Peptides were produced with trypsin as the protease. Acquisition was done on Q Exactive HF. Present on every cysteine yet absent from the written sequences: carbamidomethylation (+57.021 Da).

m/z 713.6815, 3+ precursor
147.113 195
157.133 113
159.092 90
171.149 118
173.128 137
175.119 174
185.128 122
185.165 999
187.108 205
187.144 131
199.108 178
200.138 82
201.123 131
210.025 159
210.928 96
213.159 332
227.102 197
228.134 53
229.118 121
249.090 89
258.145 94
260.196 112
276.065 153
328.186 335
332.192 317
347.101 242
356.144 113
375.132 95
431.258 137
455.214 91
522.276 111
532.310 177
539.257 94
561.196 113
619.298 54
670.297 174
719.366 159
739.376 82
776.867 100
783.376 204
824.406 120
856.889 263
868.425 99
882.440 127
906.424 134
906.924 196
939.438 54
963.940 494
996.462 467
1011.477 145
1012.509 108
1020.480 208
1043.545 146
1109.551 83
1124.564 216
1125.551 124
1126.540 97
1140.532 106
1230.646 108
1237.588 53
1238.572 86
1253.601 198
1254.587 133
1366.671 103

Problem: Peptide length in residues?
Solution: Number of residues: 19.

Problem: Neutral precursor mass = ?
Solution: Neutral mass: 2138.023 Da; formula: (m/z − 1.00728) × 3.

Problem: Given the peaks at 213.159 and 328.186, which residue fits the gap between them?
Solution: Taking the difference yields 115.027, in agreement with aspartate (D), residue mass 115.027.

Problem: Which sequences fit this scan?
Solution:
  VLDVCDALEKGDYETVGQK - 99%

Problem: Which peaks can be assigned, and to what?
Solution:
| m/z | ion |
|---|---|
| 147.11 | y1 |
| 157.13 | AL-CO internal |
| 173.13 | TV-CO internal |
| 185.13 | AL internal |
| 185.17 | a2 |
| 201.12 | TV internal |
| 213.16 | b2 |
| 229.12 | LD internal |
| 258.15 | y2-NH3 |
| 276.07 | CD internal |
| 328.19 | b3 |
| 332.19 | y3 |
| 347.10 | CDA internal |
| 375.13 | DVC internal |
| 431.26 | y4 |
| 532.31 | y5 |
| 719.37 | y13++ |
| 776.87 | y14++ |
| 824.41 | y7 |
| 856.89 | y15++ |
| 868.43 | b8-H2O |
| 906.42 | y16++ |
| 906.92 | y16++ 13C |
| 939.44 | y8 |
| 963.94 | y17++ |
| 996.46 | y9 |
| 1011.48 | y18-H2O++ |
| 1020.48 | y18++ |
| 1124.56 | y10 |
| 1125.55 | b10-H2O |
| 1126.54 | b10-NH3 |
| 1253.60 | y11 |
| 1366.67 | y12 |

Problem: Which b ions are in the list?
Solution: b2 and b3.

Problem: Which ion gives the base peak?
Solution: Peak m/z 185.165 -> a2: the first 2 residues (VL), charge 1+, minus CO.